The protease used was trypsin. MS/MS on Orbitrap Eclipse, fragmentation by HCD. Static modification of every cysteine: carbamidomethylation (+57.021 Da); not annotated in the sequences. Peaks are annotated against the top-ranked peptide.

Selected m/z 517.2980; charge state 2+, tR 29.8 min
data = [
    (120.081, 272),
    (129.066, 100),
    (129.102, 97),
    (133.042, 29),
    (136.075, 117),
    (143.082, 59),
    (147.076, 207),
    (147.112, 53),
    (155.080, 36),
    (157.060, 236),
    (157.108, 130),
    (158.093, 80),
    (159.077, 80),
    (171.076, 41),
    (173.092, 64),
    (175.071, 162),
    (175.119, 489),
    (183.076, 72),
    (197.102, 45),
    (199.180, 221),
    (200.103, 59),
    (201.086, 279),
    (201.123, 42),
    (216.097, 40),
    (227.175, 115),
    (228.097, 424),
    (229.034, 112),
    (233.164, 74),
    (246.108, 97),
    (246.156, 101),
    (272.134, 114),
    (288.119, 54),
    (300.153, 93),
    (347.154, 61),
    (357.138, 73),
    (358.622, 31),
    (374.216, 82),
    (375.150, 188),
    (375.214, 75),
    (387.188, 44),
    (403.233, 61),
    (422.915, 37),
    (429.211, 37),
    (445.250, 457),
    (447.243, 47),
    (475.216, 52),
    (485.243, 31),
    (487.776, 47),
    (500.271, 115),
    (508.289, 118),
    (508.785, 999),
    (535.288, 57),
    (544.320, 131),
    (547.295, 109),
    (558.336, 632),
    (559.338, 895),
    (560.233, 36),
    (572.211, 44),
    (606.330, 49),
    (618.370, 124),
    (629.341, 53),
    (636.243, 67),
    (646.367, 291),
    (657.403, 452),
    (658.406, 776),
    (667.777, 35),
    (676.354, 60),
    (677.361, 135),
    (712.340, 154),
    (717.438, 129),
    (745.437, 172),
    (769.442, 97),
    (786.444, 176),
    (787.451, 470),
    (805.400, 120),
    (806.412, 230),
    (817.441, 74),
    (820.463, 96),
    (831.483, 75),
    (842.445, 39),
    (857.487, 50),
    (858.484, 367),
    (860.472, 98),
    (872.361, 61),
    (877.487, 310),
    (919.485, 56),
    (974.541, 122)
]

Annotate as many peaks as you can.
175.119 (y1 +R) | 544.320 (y5) | 657.403 (y6 +I) | 820.463 (y7 +Y) | 877.487 (y8 +G) | 547.295 (b5) | 646.367 (b6 +V) | 745.437 (b7 +V) | 157.108 (y1-H2O) | 158.093 (y1-NH3) | 272.134 (y2-NH3) | 197.102 (b2-NH3) | 629.341 (b6-NH3) | 842.445 (b8-NH3) | 618.370 (a6) | 717.438 (a7) | 508.289 (parent-H2O++) | 508.785 (parent-NH3++) | 136.075 (Y immonium)

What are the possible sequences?
1. RGYIGVVNR (high)
Probable second peptide in the scan: SSAEVIAQAR/2 at m/z 516.28, with 175.071 (b2) | 246.108 (b3) | 246.156 (y2) | 374.216 (y3) | 375.150 (b4) | 445.250 (y4) | 558.336 (y5) | 786.444 (y7) | 857.487 (y8)